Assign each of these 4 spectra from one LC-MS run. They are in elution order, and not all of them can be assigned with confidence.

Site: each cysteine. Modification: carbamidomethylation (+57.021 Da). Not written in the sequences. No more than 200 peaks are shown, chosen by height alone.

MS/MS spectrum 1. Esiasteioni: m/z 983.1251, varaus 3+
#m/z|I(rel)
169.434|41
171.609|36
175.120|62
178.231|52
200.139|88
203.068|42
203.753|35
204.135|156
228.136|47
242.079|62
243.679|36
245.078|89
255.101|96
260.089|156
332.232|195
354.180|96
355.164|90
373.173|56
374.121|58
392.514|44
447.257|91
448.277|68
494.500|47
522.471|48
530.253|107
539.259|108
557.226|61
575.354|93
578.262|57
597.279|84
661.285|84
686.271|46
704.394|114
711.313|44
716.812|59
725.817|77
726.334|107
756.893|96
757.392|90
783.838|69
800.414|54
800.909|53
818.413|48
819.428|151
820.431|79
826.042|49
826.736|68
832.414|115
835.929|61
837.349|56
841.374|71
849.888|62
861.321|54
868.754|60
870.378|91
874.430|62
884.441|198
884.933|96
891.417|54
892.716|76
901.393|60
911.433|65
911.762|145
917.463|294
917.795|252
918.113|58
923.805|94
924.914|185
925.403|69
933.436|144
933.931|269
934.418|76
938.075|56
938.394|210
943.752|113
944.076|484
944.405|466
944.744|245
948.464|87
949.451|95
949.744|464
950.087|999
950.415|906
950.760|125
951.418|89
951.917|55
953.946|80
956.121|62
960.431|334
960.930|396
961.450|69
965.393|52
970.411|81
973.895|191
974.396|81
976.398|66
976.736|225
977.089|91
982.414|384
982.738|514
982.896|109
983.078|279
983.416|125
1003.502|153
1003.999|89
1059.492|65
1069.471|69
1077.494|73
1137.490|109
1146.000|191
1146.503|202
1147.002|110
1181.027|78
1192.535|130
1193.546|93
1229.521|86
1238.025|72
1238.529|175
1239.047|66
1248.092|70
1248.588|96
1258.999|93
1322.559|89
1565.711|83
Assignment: NLGS[+79.9663]PPKS[+79.9663]PTHASPQHTQTEKDSTLK at M+1 (likely, 70%) or none of these (long shot, 30%)
Identified fragments: a2 (200.139), b2 (228.136), b4-H3PO4 (354.180), y4 (448.277), y13++ (756.893), y13++ 13C (757.392), y14++ (800.414), y15++ (835.929), b16-H3PO4++ (849.888), y18++ (1003.502), y18++ 13C (1003.999), b21++ (1192.535), y22++ (1248.092), y22++ 13C (1248.588)

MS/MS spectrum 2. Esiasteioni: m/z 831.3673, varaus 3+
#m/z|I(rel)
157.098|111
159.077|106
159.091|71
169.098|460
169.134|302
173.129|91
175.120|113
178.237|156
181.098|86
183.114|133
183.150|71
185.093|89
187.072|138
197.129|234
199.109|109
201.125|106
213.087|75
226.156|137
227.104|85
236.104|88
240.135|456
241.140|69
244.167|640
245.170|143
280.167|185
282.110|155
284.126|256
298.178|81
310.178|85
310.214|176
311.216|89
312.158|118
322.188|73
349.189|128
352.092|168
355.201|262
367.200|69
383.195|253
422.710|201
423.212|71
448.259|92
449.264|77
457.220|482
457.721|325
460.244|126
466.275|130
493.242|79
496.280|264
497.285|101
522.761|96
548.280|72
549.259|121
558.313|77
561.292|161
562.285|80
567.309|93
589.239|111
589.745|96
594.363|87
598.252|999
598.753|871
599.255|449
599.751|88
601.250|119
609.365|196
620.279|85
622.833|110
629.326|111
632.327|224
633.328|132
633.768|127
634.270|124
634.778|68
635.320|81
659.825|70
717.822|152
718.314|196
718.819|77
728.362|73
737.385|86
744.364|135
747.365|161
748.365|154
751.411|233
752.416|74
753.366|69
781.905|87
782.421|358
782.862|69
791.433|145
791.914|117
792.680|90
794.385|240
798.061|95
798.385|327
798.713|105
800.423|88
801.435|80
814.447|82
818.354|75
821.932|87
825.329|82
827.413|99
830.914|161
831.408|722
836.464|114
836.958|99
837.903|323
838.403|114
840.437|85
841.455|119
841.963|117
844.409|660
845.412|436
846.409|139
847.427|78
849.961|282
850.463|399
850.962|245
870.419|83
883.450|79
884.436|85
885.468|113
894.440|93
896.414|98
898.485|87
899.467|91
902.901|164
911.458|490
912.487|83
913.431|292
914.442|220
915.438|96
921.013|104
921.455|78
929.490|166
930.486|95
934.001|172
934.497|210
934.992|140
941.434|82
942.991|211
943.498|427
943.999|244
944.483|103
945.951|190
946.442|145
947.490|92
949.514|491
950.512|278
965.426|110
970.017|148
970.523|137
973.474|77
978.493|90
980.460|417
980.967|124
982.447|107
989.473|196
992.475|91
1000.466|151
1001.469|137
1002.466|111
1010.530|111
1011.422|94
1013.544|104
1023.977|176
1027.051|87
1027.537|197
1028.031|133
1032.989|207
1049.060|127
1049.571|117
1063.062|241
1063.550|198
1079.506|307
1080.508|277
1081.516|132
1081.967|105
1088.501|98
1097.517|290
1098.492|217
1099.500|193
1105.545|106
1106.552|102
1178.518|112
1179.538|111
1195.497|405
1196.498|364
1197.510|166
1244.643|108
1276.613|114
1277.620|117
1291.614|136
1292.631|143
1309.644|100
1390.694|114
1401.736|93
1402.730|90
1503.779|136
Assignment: VTESSS[+79.9663]FSGGDNPHVLYSPEFR (very likely, 85%) or VTESS[+79.9663]SFSGGDNPHVLYSPEFR (long shot, 5%)
The site of the modification is ambiguous.
Identified fragments, taking the likeliest candidate: a2 (173.129), y1 (175.120), b2-H2O (183.114), b2 (201.125), b3-H2O (312.158), y2 (322.188), y4 (548.280), y10++ (622.833), y5 (635.320), y12-H2O++ (728.362), y14++ (794.385), y6 (798.385), y15++ (837.903), y15++ 13C (838.403), y7-NH3 (894.440), y7 (911.458), y17-H3PO4++ (945.951), y18-H3PO4++ (989.473), y8 (1010.530), y19-H3PO4++ (1032.989), y19++ (1081.967), y20-H3PO4++ (1097.517), y10 (1244.643)

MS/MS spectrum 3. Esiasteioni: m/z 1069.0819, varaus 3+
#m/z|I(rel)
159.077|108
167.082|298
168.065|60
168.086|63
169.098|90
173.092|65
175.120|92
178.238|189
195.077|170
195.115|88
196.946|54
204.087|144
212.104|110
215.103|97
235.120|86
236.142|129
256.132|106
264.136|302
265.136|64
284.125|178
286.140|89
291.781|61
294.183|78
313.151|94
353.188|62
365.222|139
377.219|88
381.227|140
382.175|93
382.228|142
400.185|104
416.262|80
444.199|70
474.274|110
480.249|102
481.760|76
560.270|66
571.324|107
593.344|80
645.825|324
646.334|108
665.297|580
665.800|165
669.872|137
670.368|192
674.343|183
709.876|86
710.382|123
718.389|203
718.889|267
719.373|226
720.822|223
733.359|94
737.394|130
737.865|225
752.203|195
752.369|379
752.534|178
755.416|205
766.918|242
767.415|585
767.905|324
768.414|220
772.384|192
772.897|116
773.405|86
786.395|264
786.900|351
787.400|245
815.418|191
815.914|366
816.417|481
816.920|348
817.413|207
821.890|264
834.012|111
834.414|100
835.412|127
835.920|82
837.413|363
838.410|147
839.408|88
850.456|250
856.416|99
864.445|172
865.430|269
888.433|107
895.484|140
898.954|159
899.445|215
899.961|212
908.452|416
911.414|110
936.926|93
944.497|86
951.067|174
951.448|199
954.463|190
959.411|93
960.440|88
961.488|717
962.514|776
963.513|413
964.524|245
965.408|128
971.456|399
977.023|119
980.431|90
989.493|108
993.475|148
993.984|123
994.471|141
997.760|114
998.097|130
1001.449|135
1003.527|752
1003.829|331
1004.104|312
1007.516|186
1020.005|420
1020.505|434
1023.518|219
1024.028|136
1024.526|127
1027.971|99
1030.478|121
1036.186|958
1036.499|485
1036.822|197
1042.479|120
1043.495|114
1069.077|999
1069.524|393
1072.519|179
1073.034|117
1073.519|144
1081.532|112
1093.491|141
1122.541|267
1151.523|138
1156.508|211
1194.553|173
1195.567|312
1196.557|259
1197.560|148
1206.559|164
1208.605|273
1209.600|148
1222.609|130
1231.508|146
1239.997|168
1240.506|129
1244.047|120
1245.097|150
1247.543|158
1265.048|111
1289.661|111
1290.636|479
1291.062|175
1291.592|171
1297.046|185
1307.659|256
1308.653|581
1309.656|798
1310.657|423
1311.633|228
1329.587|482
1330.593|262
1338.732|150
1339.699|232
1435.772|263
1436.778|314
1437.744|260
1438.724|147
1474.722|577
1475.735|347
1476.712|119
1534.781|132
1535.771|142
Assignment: no reliable match

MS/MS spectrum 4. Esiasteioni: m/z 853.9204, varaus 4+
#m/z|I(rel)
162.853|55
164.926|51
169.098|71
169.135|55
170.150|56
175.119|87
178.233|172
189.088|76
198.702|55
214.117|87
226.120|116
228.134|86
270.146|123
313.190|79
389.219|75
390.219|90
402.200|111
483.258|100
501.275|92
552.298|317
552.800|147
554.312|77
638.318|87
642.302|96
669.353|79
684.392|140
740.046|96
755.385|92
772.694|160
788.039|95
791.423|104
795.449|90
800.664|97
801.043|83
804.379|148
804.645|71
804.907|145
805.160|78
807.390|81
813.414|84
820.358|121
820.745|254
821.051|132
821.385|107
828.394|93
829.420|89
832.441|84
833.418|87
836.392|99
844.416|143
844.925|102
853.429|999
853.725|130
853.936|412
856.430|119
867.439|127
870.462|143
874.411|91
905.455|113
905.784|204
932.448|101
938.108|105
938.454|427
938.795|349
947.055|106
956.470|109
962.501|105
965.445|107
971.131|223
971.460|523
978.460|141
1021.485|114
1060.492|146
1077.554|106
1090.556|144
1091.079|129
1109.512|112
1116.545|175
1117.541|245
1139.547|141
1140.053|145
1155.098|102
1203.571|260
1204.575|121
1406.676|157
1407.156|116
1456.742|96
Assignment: TSVNVVGDSFGAGIVYHLS[+79.9663]KSELDTIDSQHR at M+1 (long shot, 35%) or TSVNVVGDSFGAGIVY[+79.9663]HLSKSELDTIDSQHR at M+1 (long shot, 30%) or TSVNVVGDSFGAGIVYHLSKS[+79.9663]ELDTIDSQHR at M+1 (long shot, 20%) or none of these (long shot, 15%)
The site of the modification is ambiguous.
Identified fragments, taking the likeliest candidate: y1 (175.119), b2 (189.088), b3-H2O (270.146), internal-VNV (313.190), b4 (402.200), b5-H2O (483.258), b5 (501.275), y5 (642.302), y6 (755.385), y7 (856.430), y25+++ (938.108), y26+++ (971.131), y8 (971.460), y19-H3PO4++ (1090.556), b12-H2O (1116.545), b12-NH3 (1117.541), y19++ (1139.547), y19++ 13C (1140.053), y21++ (1203.571), y25++ (1406.676), y27-H3PO4++ (1456.742)

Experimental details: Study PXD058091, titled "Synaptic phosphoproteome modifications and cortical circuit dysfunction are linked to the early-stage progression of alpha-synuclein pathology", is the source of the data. Origin (species): Mus musculus. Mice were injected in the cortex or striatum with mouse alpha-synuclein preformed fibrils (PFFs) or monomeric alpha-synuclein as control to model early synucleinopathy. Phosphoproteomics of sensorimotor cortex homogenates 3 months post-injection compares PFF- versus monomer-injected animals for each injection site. Proteolytic enzyme: trypsin. The measurements used Orbitrap Fusion Lumos as the mass spectrometer and HCD for fragmentation.